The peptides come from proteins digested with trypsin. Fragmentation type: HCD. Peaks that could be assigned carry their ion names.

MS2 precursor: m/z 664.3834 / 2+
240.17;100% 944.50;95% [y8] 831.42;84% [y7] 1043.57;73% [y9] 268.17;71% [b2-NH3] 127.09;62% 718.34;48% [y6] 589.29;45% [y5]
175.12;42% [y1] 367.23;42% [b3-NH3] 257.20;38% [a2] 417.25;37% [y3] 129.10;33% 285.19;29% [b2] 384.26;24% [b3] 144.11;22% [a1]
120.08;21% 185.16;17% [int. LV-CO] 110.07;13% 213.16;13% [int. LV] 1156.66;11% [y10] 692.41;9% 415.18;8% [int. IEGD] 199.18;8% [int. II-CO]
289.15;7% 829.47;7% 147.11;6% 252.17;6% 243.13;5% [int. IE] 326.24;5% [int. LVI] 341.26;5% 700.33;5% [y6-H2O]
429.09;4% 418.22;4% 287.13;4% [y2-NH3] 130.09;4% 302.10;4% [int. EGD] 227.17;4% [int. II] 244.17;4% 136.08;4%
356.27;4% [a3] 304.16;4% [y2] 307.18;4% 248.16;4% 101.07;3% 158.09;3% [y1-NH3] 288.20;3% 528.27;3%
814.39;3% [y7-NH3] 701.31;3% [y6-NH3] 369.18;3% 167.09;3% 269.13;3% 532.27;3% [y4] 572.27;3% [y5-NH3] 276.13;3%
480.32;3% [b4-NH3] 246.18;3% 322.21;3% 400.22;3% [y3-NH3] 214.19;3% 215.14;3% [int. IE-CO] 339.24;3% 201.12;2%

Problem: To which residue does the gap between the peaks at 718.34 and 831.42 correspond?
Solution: Subtraction gives 113.08, which matches the residue mass of leucine or isoleucine (L/I) (113.08).

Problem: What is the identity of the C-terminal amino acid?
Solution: R, arginine.

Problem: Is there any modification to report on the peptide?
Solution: Yes. Mods: carbamylation on the N-terminus.

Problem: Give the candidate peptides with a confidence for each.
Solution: (carb)-KLVIIEGDLER, 0.99

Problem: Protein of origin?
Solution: Tropomyosin alpha-3 chain (TPM3, P06753), residues 169 to 179.

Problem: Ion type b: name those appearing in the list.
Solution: b2 and b3.

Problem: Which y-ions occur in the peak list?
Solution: y1, y2, y3, y4, y5, y6, y7, y8, y9 and y10.